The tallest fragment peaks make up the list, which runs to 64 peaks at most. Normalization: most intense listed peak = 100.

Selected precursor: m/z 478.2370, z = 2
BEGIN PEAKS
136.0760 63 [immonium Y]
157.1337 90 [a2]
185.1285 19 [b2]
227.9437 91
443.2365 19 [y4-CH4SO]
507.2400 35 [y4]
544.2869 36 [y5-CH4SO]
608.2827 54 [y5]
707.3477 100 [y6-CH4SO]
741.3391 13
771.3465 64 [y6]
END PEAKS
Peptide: AIYTAM(ox)NR
Est. probability: 90%
Error: +0.2 ppm | Bond coverage: 3 of 7 | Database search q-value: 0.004 | Observed mass: 954.459 Da

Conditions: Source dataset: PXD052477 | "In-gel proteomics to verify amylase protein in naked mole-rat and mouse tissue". Species in the dataset: Mus musculus and Heterocephalus glaber. Proteins were subjected to digestion with trypsin. The mass spectrometer used was Orbitrap Exploris 480, with HCD as the fragmentation method.